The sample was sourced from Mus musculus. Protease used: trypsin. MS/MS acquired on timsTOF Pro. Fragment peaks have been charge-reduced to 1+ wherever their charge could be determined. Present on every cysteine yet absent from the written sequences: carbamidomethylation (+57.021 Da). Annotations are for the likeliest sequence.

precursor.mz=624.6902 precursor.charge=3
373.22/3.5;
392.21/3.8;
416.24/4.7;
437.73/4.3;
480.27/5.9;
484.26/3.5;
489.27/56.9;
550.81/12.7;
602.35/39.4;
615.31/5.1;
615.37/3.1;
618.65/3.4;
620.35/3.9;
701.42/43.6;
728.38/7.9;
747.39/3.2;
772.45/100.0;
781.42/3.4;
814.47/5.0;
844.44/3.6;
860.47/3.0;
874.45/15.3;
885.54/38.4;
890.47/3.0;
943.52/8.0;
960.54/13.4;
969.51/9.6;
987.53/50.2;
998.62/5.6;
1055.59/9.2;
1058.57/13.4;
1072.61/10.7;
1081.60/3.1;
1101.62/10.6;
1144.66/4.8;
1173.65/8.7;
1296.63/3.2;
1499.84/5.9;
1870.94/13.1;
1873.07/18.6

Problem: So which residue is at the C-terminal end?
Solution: K (lysine).

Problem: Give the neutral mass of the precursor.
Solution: 1871.049 Da, from (m/z − 1.00728) × 3.

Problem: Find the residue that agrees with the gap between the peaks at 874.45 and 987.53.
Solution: Subtraction gives 113.08, which matches the residue mass of leucine or isoleucine (L/I) (113.08).

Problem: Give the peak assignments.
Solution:
m/z 392.21: y4
m/z 489.27: y5
m/z 602.35: y6
m/z 701.42: y7
m/z 772.45: y8
m/z 885.54: y9
m/z 998.62: y10
m/z 1499.84: y14
m/z 814.47: y15 2+
m/z 373.22: b3
m/z 874.45: b7
m/z 437.73: b7 2+
m/z 987.53: b8
m/z 550.81: b9 2+
m/z 728.38: b6-H2O
m/z 969.51: b8-H2O
m/z 615.31: int. PFEQL

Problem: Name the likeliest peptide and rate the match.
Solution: PFKPFEQLLAVLPSASK
Match probability: 99%

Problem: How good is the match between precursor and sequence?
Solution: The calculated m/z comes out at 624.6925, for an error of -3.7 ppm.

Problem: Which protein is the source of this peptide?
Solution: 5'-3' exoribonuclease 1 (Xrn1, P97789), residues 507 to 523.